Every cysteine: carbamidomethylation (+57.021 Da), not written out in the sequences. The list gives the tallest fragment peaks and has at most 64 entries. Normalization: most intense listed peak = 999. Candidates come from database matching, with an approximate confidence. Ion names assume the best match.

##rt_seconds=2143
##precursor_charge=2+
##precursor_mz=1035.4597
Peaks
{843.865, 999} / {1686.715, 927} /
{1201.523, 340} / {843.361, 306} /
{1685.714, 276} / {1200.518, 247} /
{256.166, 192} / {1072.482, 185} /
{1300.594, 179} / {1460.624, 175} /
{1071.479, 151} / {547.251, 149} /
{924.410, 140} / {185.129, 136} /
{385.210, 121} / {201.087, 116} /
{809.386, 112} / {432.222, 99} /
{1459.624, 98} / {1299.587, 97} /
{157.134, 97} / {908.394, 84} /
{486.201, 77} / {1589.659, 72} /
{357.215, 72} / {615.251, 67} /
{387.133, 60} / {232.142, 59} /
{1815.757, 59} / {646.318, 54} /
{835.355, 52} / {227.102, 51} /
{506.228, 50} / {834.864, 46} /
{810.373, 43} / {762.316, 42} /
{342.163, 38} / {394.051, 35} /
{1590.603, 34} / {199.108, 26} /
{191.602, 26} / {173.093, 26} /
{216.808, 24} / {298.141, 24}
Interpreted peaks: 232.142 y2+ +GR, 432.222 y4+ +AE, 547.251 y5+ +D, 646.318 y6+ +V, 809.386 y7+ +Y, 924.410 y8+ +D, 1071.479 y9+ +F, 1200.518 y10+ +E, 1299.587 y11+ +V, 1459.624 y12+ +C, 1685.714 y14+ +PE, 843.361 y14++, 185.129 b2+ +AI, 256.166 b3+ +A, 385.210 b4+ +E, 157.134 a2+, 357.215 a4+, 298.141 int AEP, 387.133 int PEC, 486.201 int PECV, 615.251 int PECVE, 762.316 int PECVEF, 1072.482 y9+ isotope, 1201.523 y10+ isotope
Suggested sequence: AIAEPECVEFDYVDAEGR
Certainty: 0.99
Backbone bonds with an ion: 13 of 17
Source protein: WYL domain-containing protein (FEAC_01730, A0A0D8FYD0)
Location: 501-518
Species: Ferrimicrobium acidiphilum

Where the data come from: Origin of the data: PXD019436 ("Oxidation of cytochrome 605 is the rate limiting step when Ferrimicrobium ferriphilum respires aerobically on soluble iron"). Sample origin: Ferrimicrobium acidiphilum DSM 19497. Sample details: strain: DSM 19497; material: cells. Protease used: trypsin. Setup: Orbitrap Fusion, HCD.